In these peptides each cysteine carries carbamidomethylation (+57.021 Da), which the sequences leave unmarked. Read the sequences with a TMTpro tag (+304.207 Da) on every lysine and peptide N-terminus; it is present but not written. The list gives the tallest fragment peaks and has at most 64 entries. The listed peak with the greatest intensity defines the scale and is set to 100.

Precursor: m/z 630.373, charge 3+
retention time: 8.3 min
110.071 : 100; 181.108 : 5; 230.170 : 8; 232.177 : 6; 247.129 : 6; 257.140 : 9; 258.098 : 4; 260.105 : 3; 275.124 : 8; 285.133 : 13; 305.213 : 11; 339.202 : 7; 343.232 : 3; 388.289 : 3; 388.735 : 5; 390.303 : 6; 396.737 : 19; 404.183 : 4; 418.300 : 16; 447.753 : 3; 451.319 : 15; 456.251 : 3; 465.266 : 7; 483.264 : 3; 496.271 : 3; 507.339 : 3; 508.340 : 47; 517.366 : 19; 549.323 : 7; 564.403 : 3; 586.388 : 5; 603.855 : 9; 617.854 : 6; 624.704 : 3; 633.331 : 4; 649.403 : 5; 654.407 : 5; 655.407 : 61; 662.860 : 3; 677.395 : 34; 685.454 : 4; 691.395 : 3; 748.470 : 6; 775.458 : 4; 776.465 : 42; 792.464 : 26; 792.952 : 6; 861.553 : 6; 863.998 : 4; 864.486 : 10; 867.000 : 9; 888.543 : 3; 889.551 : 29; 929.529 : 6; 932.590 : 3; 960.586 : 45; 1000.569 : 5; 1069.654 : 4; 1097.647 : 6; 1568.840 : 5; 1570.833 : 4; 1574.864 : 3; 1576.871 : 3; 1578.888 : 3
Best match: LVCVLAHHFGK, 99%
Elemental formula: C75[13C]14H143N19[15N]4O19S | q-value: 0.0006 | From protein: Hemoglobin subunit beta (HBB, P68871) | Specificity: one end was not made by the enzyme | Residues whose order the peaks leave open: none
Peak identities:
110.071 : 100 = imm. H; 181.108 : 5 = none; 230.170 : 8 = none; 232.177 : 6 = none; 247.129 : 6 = int(HH-CO); 257.140 : 9 = int(HF-CO); 258.098 : 4 = none; 260.105 : 3 = int(VC); 275.124 : 8 = int(HH); 285.133 : 13 = int(HF); 305.213 : 11 = cleaved tag; 339.202 : 7 = none; 343.232 : 3 = none; 388.289 : 3 = none; 388.735 : 5 = none; 390.303 : 6 = a1; 396.737 : 19 = y4^2; 404.183 : 4 = none; 418.300 : 16 = b1; 447.753 : 3 = none; 451.319 : 15 = y1; 456.251 : 3 = none; 465.266 : 7 = y5^2; 483.264 : 3 = none; 496.271 : 3 = none; 507.339 : 3 = none; 508.340 : 47 = y2; 517.366 : 19 = b2; 549.323 : 7 = b7^2; 564.403 : 3 = none; 586.388 : 5 = none; 603.855 : 9 = none; 617.854 : 6 = b8^2; 624.704 : 3 = p-NH3^3; 633.331 : 4 = none; 649.403 : 5 = a3; 654.407 : 5 = none; 655.407 : 61 = y3; 662.860 : 3 = none; 677.395 : 34 = b3; 685.454 : 4 = none; 691.395 : 3 = b9^2; 748.470 : 6 = a4; 775.458 : 4 = none; 776.465 : 42 = b4; 792.464 : 26 = y4; 792.952 : 6 = none; 861.553 : 6 = a5; 863.998 : 4 = none; 864.486 : 10 = none; 867.000 : 9 = none; 888.543 : 3 = none; 889.551 : 29 = b5; 929.529 : 6 = y5; 932.590 : 3 = a6; 960.586 : 45 = b6; 1000.569 : 5 = y6; 1069.654 : 4 = a7; 1097.647 : 6 = b7; 1568.840 : 5 = none; 1570.833 : 4 = none; 1574.864 : 3 = none; 1576.871 : 3 = none; 1578.888 : 3 = none

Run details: Material from Homo sapiens was analysed. Sample details: run type: fraction series; material: spinal cord tissue; extract: high-pH reversed-phase peptide fraction; fraction: 55. Proteolysis was carried out with trypsin. Precursors were fragmented using HCD; instrument: Orbitrap Astral.